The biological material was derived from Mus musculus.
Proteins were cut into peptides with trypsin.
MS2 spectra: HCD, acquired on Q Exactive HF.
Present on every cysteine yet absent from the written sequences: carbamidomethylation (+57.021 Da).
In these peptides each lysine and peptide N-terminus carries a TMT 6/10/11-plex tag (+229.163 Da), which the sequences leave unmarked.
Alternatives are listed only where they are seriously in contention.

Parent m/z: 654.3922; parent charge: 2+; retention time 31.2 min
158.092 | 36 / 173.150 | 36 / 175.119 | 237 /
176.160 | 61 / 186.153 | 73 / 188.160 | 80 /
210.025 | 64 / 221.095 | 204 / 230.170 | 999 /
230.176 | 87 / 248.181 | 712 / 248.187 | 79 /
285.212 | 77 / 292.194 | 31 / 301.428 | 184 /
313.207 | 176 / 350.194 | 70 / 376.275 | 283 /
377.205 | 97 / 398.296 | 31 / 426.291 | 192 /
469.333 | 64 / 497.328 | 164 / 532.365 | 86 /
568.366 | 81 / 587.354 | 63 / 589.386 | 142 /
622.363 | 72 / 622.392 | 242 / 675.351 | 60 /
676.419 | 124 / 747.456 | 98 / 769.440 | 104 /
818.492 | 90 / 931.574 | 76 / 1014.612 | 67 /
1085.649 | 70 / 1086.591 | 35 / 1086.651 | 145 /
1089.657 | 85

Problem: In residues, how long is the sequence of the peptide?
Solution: Residues: 9.

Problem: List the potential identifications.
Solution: M(+15.99)LAASGGVK (very high)

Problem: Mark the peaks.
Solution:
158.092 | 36 ? / 173.150 | 36 ? / 175.119 | 237 ? /
176.160 | 61 ? / 186.153 | 73 ? / 188.160 | 80 ? /
210.025 | 64 ? / 221.095 | 204 ? / 230.170 | 999 intact tag /
230.176 | 87 ? / 248.181 | 712 ? / 248.187 | 79 ? /
285.212 | 77 ? / 292.194 | 31 ? / 301.428 | 184 ? /
313.207 | 176 ? / 350.194 | 70 ? / 376.275 | 283 y1 /
377.205 | 97 b1 / 398.296 | 31 ? / 426.291 | 192 b2-64 /
469.333 | 64 ? / 497.328 | 164 b3-64 / 532.365 | 86 y3 /
568.366 | 81 b4-64 / 587.354 | 63 ? / 589.386 | 142 y4 /
622.363 | 72 ? / 622.392 | 242 prec-64(2+) / 675.351 | 60 ? /
676.419 | 124 y5 / 747.456 | 98 y6 / 769.440 | 104 b7-64 /
818.492 | 90 y7 / 931.574 | 76 y8 / 1014.612 | 67 ? /
1085.649 | 70 ? / 1086.591 | 35 ? / 1086.651 | 145 ? /
1089.657 | 85 ?

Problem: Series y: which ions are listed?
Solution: y1, y3, y4, y5, y6, y7 and y8.

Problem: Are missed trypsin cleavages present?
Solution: Zero.

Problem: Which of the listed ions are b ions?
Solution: b1.